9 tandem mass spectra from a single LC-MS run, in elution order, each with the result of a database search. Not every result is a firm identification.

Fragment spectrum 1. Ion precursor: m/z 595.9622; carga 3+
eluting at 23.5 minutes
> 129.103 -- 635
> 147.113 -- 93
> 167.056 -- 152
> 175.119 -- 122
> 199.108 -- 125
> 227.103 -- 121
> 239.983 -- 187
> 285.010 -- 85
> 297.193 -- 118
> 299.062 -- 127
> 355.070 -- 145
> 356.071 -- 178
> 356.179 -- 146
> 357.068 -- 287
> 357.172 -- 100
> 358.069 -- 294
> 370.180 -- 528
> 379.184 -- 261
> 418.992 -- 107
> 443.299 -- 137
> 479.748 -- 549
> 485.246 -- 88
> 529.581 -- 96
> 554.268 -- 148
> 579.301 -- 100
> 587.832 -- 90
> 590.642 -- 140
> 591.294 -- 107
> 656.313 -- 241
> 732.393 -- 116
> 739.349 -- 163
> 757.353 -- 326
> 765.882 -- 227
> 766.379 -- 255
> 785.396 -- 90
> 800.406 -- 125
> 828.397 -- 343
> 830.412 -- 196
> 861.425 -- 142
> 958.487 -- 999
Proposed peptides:
- RVNN(deam)GNTAPEDSSPAKK (very likely, 85%)
- RVN(deam)NGNTAPEDSSPAKK (long shot, 10%)
The site of the modification is ambiguous.
Monoisotopic mass: 1784.8653 Da
Intensity explained: 60%
Cleavages seen: 8 of 16
Measured neutral mass: 1784.865 Da
Stretches of unproven order: R1-N4, G5-N6, D11-S13, P14-K16
Identified fragments (best match): y9 958.487, y1-H2O 129.103, y9++ 479.748, b7-H2O++ 370.180, b8 828.397, b7 757.353, b7++ 379.184, b6 656.313, b7-H2O 739.349, y8 861.425, y4 443.299, internal PE-CO 199.108, a8 800.406, internal PE 227.103, internal PAK 297.193, y7 732.393, y1 147.113, b4 485.246

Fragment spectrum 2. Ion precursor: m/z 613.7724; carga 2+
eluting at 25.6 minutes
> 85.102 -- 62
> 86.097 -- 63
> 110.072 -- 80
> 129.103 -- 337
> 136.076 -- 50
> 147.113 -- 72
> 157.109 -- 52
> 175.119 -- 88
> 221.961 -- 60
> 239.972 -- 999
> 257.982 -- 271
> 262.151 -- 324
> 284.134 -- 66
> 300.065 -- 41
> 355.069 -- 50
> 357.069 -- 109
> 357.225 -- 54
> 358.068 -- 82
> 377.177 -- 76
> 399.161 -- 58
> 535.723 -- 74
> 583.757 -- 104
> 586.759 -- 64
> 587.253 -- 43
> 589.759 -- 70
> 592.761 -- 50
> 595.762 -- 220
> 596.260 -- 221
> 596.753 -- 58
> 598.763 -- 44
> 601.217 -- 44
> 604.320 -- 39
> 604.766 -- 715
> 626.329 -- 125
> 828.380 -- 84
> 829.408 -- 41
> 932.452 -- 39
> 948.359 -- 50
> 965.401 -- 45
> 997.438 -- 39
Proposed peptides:
- ISRPGDSDDSR with a sodium ion in place of a proton (+21.982 Da); the site is not settled (very likely, 90%)
Measured neutral mass: 1225.530 Da
Identified fragments: precursor-H2O++ 604.766, y2 262.151, b6 626.329, y1 175.119, b8 828.380, imm. L/I 86.097, y3 399.161, b3 357.225, y1-H2O 157.109, b9-NH3 948.359, b9 965.401, y5 601.217

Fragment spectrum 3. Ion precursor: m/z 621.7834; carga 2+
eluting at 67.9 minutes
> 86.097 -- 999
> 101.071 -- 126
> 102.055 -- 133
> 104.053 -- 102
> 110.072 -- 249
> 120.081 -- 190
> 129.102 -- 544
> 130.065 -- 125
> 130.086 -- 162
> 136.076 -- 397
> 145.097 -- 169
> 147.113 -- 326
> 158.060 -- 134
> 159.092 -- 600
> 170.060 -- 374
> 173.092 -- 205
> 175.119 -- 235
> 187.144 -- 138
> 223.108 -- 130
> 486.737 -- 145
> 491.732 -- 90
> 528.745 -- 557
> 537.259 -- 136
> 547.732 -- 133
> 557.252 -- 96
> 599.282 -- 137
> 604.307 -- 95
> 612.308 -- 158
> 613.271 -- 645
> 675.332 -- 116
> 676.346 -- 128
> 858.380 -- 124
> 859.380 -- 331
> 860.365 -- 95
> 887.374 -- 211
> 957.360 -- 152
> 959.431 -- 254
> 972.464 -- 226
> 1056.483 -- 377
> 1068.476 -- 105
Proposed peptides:
- WPTETDVSSAK + a sodium ion in place of a proton (+21.982 Da) (site open) (toss-up, 40%)
Measured neutral mass: 1241.552 Da
Identified fragments: precursor-NH3++ 613.271, imm. W 159.092, y10++ 528.745, y1-H2O 129.102, y10 1056.483, y1 147.113, y9 959.431, y1-NH3 130.086, imm. E 102.055, y8 858.380

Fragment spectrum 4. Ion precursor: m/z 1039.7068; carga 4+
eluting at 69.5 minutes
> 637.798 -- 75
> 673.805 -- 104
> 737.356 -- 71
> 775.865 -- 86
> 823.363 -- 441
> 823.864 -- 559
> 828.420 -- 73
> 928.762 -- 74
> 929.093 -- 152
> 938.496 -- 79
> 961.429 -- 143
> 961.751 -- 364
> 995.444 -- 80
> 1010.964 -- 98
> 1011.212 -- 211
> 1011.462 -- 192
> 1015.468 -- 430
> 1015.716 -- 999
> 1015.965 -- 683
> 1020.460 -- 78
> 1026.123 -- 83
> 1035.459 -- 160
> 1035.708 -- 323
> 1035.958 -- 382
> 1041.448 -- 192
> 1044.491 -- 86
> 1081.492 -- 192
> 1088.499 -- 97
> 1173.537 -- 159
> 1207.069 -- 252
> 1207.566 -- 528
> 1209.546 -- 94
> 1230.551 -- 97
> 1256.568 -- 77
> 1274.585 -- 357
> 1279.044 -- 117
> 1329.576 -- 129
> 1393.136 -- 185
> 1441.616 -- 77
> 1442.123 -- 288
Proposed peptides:
- TDRVGVEASEETPQTS(ph)SSSARPGTPSDHQSQEASQFER (long shot, 10%)
- TDRVGVEASEETPQTSS(ph)SSARPGTPSDHQSQEASQFER (long shot, 10%)
- TDRVGVEASEETPQTSSS(ph)SARPGTPSDHQSQEASQFER (long shot, 10%)
- TDRVGVEASEETPQTSSSS(ph)ARPGTPSDHQSQEASQFER (long shot, 10%)
The site of the modification is ambiguous.
Measured neutral mass: 4154.798 Da
Identified fragments (best match): y14++ isotope 823.864, b24-H3PO4++ isotope 1207.566, y14++ 823.363, precursor-NH3++++ 2nd isotope 1035.958, b12 1274.585, precursor-NH3++++ isotope 1035.708, b24-H3PO4++ 1207.069, y9 1081.492, precursor-NH3++++ 1035.459, b11 1173.537, y11-NH3 1329.576, y11++ 673.805, y10 1209.546, b10 1044.491, y18-NH3++ 1020.460, y26++ 1441.616, b12-H2O 1256.568, b12++ 637.798, b8 828.420, y6 737.356

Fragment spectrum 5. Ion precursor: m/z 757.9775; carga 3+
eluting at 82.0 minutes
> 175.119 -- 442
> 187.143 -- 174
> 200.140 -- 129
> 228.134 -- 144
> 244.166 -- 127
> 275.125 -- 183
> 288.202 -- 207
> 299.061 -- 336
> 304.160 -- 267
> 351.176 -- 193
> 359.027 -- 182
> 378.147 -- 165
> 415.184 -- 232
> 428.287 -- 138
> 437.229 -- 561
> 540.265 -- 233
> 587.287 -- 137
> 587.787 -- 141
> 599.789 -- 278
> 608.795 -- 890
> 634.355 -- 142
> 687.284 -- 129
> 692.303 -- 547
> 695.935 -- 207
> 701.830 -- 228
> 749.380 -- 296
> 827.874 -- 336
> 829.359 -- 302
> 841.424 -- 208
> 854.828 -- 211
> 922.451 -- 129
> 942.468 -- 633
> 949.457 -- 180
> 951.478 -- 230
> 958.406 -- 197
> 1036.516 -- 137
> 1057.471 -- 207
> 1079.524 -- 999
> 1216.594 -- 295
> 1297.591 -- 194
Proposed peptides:
- VNHVDPEEEIVEHGAMEER with an iron(III) ion in place of three protons (+52.911 Da) (unlocalised) (very likely, 90%)
Measured neutral mass: 2270.911 Da
Identified fragments: y6 692.303, y1 175.119, y14++ 827.874, y7 829.359, y2 304.160, y7++ 415.184, y9 1057.471, y8 958.406, b3 351.176

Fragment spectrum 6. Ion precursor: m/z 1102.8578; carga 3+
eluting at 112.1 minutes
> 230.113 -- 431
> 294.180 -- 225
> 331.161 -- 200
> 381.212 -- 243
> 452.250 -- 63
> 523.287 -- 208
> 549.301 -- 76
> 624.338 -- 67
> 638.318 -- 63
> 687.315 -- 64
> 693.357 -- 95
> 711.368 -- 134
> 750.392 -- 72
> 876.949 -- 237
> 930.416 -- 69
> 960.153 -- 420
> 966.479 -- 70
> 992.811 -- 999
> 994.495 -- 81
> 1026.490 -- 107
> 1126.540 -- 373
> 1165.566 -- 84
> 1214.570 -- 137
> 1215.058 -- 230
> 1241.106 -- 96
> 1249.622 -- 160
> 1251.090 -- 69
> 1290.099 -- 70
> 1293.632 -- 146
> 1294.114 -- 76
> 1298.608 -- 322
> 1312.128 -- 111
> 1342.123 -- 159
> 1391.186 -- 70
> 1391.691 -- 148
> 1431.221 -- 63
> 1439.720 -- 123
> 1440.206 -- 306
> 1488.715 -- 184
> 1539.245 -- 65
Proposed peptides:
- TQTPPVSPAPQPTEERLPSS(ph)PVYEDAASFK (toss-up, 60%)
- TQTPPVSPAPQPTEERLPS(ph)SPVYEDAASFK (long shot, 15%)
The site of the modification is ambiguous.
Measured neutral mass: 3305.552 Da
Identified fragments (best match): y27+++ 992.811, b2 230.113, y10 1126.540, y23++ 1298.608, y26++ 1440.206, y3 381.212, y2 294.180, y5 523.287, b3 331.161, y27++ 1488.715, y23-H3PO4++ 1249.622, y24++ 1342.123, y26-H3PO4++ isotope 1391.691, y21++ 1214.570, b7 711.368, y27-H3PO4++ 1439.720, y28+++ 1026.490, b7-H2O 693.357, y21-H3PO4++ 1165.566, internal PPVSPA 549.301, y23-NH3++ 1290.099, y26-H3PO4++ 1391.186, y8 930.416, b6 624.338, y28++ 1539.245, y6 638.318, y4 452.250

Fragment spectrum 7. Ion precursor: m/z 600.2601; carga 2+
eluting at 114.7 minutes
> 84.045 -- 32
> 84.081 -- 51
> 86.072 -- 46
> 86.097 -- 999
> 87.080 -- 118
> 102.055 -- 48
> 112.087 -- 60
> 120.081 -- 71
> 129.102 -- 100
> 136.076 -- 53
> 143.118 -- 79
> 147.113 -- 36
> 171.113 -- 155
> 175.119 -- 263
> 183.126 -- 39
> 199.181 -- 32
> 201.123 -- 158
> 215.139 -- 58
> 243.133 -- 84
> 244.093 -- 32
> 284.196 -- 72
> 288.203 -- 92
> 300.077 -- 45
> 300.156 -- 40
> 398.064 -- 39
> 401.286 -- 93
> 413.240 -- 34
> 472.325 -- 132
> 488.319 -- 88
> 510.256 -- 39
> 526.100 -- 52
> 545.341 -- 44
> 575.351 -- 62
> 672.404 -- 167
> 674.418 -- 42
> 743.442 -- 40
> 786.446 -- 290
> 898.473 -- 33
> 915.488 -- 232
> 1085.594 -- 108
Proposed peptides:
- DIDEVSSLLR plus an iron(III) ion in place of three protons (+52.911 Da), site not determined (very likely, 90%)
Measured neutral mass: 1198.506 Da
Identified fragments: imm. L/I 86.097, y1 175.119, a2 201.123, y3 401.286, y2 288.203, y4 488.319, y5 575.351, imm. R-NH3 112.087, b4 526.100, imm. E 102.055, y6 674.418, imm. E-H2O 84.045

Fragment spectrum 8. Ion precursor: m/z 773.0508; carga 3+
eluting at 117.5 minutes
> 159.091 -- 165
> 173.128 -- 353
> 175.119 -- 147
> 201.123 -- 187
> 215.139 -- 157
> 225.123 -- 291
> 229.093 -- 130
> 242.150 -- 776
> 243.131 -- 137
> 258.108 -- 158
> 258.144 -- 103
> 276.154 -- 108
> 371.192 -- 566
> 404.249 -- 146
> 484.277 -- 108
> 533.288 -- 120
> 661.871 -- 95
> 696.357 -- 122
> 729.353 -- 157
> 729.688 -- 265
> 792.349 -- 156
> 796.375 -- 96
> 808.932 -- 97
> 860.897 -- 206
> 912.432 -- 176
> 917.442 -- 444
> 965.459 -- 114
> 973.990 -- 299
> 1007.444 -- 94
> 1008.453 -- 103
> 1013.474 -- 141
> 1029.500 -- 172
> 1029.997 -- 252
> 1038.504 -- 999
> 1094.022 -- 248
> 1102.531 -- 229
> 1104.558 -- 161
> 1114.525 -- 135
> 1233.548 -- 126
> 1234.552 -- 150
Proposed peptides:
- IQEIIEQLDVTTSEYEKEK, carrying a sodium ion in place of a proton (+21.982 Da) at an undetermined site (very likely, 90%)
Measured neutral mass: 2316.131 Da
Identified fragments: y17++ 1038.504, b2 242.150, b3 371.192, y15++ 917.442, internal VT-CO 173.128, y16++ 973.990, b2-NH3 225.123, y17-NH3++ 1029.997, y18-NH3++ 1094.022, y18++ 1102.531, y14++ 860.897, internal VT 201.123, y7 912.432, y17-H2O++ 1029.500, b9 1104.558, internal QE 258.108, internal EI-CO 215.139, y3 404.249, y8 1013.474, internal EI 243.131, y9 1114.525, y5 696.357, y4 533.288, y16-NH3++ 965.459, y2 276.154, b4 484.277, y2-H2O 258.144, y13++ 796.375

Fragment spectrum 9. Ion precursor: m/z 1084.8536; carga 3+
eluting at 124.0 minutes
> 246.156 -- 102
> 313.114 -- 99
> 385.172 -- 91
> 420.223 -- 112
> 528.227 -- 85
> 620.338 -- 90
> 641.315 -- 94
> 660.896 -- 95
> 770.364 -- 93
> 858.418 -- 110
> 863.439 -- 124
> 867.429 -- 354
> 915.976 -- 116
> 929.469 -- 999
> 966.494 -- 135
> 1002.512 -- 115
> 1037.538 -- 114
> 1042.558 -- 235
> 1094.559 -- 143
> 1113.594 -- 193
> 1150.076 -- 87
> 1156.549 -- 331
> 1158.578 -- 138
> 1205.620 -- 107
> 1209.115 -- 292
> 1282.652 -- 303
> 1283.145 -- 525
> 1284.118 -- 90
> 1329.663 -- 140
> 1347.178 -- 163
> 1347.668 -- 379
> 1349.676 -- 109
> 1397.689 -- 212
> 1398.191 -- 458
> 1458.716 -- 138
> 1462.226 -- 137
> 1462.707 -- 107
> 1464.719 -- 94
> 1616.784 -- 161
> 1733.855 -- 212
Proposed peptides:
- DSQQTEFTQNAATGLN(deam)ISRDETVLQEEAR (long shot, 30%)
- DSQQTEFTQNAATGLNISRDETVLQ(deam)EEAR (long shot, 10%)
The site of the modification is ambiguous.
Measured neutral mass: 3251.539 Da
Identified fragments (best match): y23++ isotope 1283.145, y25++ isotope 1398.191, y23++ 1282.652, y22++ 1209.115, y25++ 1397.689, y24++ 1347.178, y20++ 1094.559, y21++ 1158.578, y17++ 966.494, y16++ 915.976, y19++ 1037.538, y2 246.156, b3-H2O 313.114, y21-NH3++ 1150.076

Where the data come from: Species in the dataset: Homo sapiens and Mus musculus. The digestion used trypsin. Recorded on Q Exactive.